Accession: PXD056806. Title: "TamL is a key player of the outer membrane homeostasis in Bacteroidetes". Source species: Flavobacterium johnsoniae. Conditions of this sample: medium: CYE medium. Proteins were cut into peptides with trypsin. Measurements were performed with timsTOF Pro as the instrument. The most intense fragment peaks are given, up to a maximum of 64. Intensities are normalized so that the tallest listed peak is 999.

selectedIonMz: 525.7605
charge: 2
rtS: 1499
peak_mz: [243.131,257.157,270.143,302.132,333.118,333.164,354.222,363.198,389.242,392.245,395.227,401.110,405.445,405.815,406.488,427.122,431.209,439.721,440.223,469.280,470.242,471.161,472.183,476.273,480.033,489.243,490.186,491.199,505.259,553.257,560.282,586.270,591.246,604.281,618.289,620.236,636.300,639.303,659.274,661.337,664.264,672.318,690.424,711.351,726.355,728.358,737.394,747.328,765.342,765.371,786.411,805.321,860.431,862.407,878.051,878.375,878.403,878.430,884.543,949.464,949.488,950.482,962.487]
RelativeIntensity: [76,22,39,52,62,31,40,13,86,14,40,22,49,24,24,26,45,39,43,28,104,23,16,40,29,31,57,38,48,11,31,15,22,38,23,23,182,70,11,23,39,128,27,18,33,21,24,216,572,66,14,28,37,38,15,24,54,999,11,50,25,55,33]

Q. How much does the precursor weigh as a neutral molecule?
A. Using (m/z − 1.00728) × 2, the mass is 1049.506 Da.

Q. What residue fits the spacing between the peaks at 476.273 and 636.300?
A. The interval measures 160.027 and matches cysteine (C) with carbamidomethylation, residue mass 160.031.

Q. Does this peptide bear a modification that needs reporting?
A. Yes. On the peptide: carbamidomethylation on C5.

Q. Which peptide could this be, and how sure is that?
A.
1. TALEC(+57.02)SLEK, 0.98

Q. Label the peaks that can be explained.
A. 389.242 [y3], 476.273 [y4], 636.300 [y5], 765.342 [y6], 878.430 [y7], 439.721 [y7^2+], 949.464 [y8], 618.289 [y5-18], 747.328 [y6-18], 860.431 [y7-18], 431.209 [y7-17^2+], 440.223 [y7^2+ 13C]

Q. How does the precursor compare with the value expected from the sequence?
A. The calculated m/z is 525.7604, so the error is +0.1 ppm.